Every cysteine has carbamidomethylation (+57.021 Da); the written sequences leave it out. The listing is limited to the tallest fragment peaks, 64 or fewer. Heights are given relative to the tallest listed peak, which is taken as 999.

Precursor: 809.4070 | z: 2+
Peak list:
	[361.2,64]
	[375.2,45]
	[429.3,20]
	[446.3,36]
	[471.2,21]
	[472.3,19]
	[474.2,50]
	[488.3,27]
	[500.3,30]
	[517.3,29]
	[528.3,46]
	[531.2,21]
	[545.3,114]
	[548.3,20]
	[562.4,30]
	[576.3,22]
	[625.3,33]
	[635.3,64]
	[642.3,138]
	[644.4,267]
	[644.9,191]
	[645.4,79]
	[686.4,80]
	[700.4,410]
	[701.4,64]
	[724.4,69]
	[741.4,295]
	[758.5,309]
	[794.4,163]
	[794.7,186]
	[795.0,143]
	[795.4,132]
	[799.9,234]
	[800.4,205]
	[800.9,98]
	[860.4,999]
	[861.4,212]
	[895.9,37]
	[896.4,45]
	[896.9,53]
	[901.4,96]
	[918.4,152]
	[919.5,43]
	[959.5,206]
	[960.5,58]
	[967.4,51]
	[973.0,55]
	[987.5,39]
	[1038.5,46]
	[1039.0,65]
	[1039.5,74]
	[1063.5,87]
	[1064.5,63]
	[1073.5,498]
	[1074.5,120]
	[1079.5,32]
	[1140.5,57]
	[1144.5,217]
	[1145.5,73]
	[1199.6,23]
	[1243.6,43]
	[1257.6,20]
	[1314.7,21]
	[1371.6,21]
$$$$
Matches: {"FVNLANVCPDLAER": "99%"}
Modifications: only the fixed ones | Calculated mass: 1616.7981 Da | Precursor mass error: +0.8 ppm | Explained intensity: 65% | Bond coverage: 10 of 13 | Taxon: Acidithiobacillus caldus | Neutral mass: 1616.799 Da
Peak annotations: 361.2 = b3, 375.2 = y3, 446.3 = a4, 474.2 = b4, 488.3 = y4, 517.3 = a5, 528.3 = b5-NH3, 545.3 = b5, 642.3 = b6-NH3, 686.4 = y12++, 700.4 = y6, 701.4 = y6 isotope, 741.4 = b7-NH3, 758.5 = b7, 800.4 = precursor-H2O++, 860.4 = y7, 861.4 = y7 isotope, 901.4 = b8-NH3, 918.4 = b8, 919.5 = b8 isotope, 959.5 = y8, 960.5 = y8 isotope, 987.5 = a9, 1073.5 = y9, 1074.5 = y9 isotope, 1144.5 = y10, 1145.5 = y10 isotope, 1243.6 = b11, 1257.6 = y11, 1314.7 = b12, 1371.6 = y12

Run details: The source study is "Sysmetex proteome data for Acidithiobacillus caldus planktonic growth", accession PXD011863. In terms of species, the sample is from Acidithiobacillus caldus. The sample: material: planktonic cells. Digestion was done with trypsin. The instrument used was LTQ Orbitrap Elite. Fragment tolerance: 0.5 m/z.